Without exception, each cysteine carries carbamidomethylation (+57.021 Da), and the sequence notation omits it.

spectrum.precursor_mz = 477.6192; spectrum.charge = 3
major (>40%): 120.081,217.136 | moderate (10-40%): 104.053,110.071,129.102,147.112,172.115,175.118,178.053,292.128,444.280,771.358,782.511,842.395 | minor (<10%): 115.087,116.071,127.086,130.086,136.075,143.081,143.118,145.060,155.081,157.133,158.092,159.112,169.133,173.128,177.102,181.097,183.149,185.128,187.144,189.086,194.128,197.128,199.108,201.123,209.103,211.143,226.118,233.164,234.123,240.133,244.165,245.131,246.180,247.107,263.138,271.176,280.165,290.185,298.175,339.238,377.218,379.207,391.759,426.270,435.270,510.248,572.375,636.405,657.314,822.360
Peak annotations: imm. M 104.053, imm. F 120.081, y1-H2O 129.102, y1-NH3 130.086, int SG 145.060, y1 147.112, int LS-CO 173.128, int PT-H2O 181.097, int IP-CO 183.149, int PT 199.108, int LS 201.123, int IP 211.143, a2 217.136, b2 245.131, y2 246.180, int PTV-H2O 280.165, int SGF 292.128, int PTV 298.175, int PLK 339.238, y7^2 391.759, y4-H2O 426.270, y4 444.280, y5 572.375, int PLKPTV 636.405, y7 782.511
Possible identities: {"MLSGFIPLKPTVK": 0.99}
Mods: none
Chemical formula: C68H115N15O16S
Theoretical neutral mass: 1429.8367 Da
Share of listed intensity explained: 60%
Neutral mass: 1429.836 Da
Residues the ladder does not order: M1-L2, S3-I6, P7-L8, P10-T11

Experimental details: Organism: Rattus norvegicus. Recorded for this sample: method: nanoLC-MS/MS, data-dependent acquisition, label-free. enzyme=trypsin.